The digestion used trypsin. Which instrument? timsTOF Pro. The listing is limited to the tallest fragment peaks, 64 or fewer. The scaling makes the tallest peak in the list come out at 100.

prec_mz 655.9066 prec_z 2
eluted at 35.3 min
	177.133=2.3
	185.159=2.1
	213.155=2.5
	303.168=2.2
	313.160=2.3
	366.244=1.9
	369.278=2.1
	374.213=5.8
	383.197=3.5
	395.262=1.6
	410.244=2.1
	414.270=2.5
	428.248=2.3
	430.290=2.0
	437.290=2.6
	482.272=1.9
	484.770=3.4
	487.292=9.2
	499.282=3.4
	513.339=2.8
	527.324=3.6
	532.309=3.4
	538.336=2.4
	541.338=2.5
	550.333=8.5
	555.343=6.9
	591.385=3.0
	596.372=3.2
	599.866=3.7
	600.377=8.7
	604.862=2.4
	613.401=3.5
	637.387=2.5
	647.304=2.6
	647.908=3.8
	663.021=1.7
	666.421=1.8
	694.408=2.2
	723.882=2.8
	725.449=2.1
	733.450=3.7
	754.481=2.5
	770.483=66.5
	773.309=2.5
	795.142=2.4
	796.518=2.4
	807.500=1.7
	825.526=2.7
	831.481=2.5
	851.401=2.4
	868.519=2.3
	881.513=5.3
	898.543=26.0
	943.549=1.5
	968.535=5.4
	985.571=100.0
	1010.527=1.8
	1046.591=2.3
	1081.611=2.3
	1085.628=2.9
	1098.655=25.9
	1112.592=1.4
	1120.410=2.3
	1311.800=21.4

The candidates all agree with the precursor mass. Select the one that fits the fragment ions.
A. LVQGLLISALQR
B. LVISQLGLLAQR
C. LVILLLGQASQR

LVISQLGLLAQR, choice B. Tally of matched b and y ions: 2 for A, 8 for B and 2 for C.

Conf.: firm, 99%
Marked peaks:
- 213.155: b2
- 374.213: y3
- 395.262: b4-H2O
- 428.248: internal VISQ
- 484.770: y9-NH3++
- 487.292: y4
- 513.339: a5
- 541.338: b5
- 600.377: y5
- 637.387: b6-NH3
- 694.408: b7-NH3
- 770.483: y7
- 807.500: b8-NH3
- 881.513: y8-NH3
- 898.543: y8
- 968.535: y9-NH3
- 985.571: y9
- 1081.611: y10-NH3
- 1098.655: y10